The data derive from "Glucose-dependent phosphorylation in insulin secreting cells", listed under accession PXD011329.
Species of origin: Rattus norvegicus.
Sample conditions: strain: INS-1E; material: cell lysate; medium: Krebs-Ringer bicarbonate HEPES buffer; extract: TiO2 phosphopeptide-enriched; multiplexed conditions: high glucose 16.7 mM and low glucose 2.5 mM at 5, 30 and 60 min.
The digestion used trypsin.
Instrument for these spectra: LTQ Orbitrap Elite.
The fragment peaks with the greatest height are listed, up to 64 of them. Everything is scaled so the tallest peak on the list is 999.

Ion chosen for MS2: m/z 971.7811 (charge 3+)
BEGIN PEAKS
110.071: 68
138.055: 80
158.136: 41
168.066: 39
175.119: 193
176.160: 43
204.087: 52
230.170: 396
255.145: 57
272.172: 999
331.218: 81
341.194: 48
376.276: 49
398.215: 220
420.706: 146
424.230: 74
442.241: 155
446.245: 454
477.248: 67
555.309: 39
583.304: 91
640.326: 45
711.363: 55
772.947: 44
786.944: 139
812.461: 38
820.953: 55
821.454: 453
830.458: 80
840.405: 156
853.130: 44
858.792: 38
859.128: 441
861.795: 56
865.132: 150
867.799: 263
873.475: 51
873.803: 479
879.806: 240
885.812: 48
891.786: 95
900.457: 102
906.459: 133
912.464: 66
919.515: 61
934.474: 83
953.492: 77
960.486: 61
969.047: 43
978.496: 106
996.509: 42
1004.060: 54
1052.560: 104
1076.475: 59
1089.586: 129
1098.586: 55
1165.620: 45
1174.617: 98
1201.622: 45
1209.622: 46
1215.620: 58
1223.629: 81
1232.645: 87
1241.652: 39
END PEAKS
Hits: {"[TMT6plex]-TDHGAEIVYK[TMT6plex]S[Phospho]PVVS[Phospho]GDTS[Phospho]PR": "good"}
Precursor error: +1.7 ppm
Share of listed intensity explained: 50%
Cleavages seen: 12 of 20
Residues whose order the peaks leave open: S11-S19
Interpreted peaks:
272.172  y2
446.245  b2
821.454  b11-98^2
230.170  whole tag
175.119  y1
840.405  b6
442.241  y4-98
420.706  b6^2
786.944  b10^2
1052.560  b8
583.304  b3
331.218  b1
953.492  b7
110.071  H immonium
477.248  b7^2
919.515  b13-98^2
1076.475  y10-98
1215.620  b9
255.145  y2-17
711.363  b5
341.194  y3-98
640.326  b4
969.047  b14-98^2
555.309  a3